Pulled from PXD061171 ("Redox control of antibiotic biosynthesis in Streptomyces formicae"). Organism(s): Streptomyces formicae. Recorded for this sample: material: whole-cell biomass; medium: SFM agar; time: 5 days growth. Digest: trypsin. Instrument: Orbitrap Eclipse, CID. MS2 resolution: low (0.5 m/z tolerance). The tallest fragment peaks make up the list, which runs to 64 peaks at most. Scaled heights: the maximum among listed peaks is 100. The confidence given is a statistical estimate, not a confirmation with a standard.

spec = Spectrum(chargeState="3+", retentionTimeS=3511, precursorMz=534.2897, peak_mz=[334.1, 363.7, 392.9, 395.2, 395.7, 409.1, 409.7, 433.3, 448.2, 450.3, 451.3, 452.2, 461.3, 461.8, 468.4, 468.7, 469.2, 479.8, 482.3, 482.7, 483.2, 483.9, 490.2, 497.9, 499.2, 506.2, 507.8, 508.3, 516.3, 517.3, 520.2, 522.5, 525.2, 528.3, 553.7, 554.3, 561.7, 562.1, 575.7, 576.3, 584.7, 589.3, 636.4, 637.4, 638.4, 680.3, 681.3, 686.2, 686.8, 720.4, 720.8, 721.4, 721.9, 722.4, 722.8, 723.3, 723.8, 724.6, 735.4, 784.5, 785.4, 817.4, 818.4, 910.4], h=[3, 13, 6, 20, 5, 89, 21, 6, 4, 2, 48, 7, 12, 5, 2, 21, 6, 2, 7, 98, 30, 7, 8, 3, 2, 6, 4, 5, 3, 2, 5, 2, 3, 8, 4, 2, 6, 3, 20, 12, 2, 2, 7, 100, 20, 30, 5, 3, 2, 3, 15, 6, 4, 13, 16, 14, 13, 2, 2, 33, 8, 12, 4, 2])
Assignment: [TMTpro]-GSAC[Carbamidomethyl]HFWK[TMTpro] (0.99)
Elemental formula: C61[13C]14H111N15[15N]4O17S
Intensity explained: 60%
Backbone bonds with an ion: 5 of 7
Measured neutral mass: 1599.847 Da
Peak assignments:
  409.1 b5 2+
  433.3 y1-H2O
  451.3 y1
  452.2 y1 iso1
  461.3 y4 2+
  482.7 b6 2+
  520.2 b3
  575.7 b7 2+
  637.4 y2
  638.4 y2 iso1
  680.3 b4
  681.3 b4 iso1
  784.5 y3
  785.4 y3 iso1
  817.4 b5
  818.4 b5 iso1